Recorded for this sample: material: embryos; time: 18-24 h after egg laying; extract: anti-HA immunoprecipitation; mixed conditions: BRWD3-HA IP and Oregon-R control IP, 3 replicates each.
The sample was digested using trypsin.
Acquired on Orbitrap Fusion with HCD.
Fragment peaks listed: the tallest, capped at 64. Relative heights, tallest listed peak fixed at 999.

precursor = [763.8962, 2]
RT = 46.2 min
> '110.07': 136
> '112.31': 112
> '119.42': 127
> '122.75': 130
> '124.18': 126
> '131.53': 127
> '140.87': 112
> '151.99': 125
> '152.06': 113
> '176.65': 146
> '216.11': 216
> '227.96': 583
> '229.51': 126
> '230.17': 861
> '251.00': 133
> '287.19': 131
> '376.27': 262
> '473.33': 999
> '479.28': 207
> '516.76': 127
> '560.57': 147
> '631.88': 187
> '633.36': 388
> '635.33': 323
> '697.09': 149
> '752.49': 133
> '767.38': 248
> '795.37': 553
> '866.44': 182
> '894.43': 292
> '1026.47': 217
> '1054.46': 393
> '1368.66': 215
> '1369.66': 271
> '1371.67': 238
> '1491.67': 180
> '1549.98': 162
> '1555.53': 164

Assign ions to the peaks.
376.27 is y1 +K(tmt) | 473.33 is y2 +P | 633.36 is y3 +C(cam) | 287.19 is b1 +(tmt)-G | 635.33 is b4 +GYQ | 795.37 is b5 +C(cam) | 894.43 is b6 +V | 1054.46 is b7 +C(cam) | 479.28 is a3 | 866.44 is a6 | 1026.47 is a7 | 230.17 is tag ion

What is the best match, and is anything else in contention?
(tmt)-GGYQC(cam)VC(cam)PK(tmt)
Confidence in the match: very strong

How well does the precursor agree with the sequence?
The mass error is -0.6 ppm, as the calculated m/z is 763.8966.

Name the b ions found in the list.
b1, b4, b5, b6 and b7.

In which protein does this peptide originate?
Dumpy, isoform Q (dpy, M9PB30), residues 1164 to 1172.

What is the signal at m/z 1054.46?
The peak at m/z 1054.46 is the ion b7, which here means the first 7 residues (GGYQCVC), charge 1+.